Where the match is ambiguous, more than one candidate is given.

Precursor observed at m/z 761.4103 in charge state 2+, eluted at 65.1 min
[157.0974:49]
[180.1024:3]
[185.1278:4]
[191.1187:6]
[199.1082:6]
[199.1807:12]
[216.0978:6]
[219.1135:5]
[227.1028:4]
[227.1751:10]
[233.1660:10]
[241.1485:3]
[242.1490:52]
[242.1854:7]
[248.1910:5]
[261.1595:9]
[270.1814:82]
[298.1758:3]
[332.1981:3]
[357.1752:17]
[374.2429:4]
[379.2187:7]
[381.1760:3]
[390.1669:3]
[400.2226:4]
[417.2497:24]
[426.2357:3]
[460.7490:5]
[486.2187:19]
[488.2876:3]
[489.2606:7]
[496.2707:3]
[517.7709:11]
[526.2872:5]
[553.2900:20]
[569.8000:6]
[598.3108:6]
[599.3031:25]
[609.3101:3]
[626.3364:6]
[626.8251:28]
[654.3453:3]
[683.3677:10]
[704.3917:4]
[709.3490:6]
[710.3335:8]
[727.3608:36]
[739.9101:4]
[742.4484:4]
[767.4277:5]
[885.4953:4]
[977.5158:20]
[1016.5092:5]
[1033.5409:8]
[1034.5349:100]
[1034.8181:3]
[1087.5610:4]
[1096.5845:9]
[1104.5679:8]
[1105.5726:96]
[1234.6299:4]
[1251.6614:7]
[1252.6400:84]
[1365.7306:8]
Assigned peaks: no assignments
Peptide call: no reliable match

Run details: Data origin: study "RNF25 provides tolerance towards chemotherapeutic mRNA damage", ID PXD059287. In terms of species, the sample is from Homo sapiens. The protease here was trypsin. These are HCD spectra acquired on Q Exactive Plus.